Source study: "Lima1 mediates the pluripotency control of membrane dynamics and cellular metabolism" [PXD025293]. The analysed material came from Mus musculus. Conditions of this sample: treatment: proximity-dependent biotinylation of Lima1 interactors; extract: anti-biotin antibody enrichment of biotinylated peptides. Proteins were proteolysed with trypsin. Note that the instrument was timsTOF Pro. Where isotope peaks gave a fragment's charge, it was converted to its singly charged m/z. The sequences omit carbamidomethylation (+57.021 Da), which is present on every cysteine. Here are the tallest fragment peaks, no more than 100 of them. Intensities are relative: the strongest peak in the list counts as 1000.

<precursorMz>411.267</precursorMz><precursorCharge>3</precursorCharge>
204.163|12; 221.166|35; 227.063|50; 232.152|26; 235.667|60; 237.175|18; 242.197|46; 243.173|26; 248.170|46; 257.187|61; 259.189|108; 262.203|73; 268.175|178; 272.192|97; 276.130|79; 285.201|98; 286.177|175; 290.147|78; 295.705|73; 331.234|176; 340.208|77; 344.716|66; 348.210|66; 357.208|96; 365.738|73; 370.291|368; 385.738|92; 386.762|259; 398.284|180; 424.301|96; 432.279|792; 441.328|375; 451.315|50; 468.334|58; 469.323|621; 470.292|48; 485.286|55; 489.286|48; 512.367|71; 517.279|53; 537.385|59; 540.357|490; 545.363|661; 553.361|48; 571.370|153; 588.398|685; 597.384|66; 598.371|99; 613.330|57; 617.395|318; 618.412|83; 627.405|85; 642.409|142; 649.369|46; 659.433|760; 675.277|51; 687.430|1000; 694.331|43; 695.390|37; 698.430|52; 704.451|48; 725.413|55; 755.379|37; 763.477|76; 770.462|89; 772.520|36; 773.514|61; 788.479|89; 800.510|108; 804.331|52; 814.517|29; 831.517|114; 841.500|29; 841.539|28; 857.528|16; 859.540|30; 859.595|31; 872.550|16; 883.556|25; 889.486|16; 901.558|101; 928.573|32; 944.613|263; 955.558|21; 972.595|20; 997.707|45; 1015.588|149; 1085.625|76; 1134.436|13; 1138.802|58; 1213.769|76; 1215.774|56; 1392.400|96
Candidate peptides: {"RKIAFAITAIK": "98%"}
Calculated monoisotopic mass: 1230.7812 Da
Explained intensity: 49%
Backbone bonds with an ion: 7 of 10
Stretches of unproven order: R1-K2, F5-A6, I10-K11
Ion assignments: y(2)-NH3 = 243.173, b(2)-NH3 = 268.175, b(2) = 285.201, internal AIT = 286.177, internal AFA = 290.147, y(3) = 331.234, a(3) = 370.291, b(3) = 398.284, y(4) = 432.279, a(4) = 441.328, b(4)-H2O = 451.315, b(4) = 469.323, y(5) = 545.363, a(6) = 659.433, b(6) = 687.430, a(7) = 772.520, b(7) = 800.510, b(8)-H2O = 883.556, b(8) = 901.558, b(9) = 972.595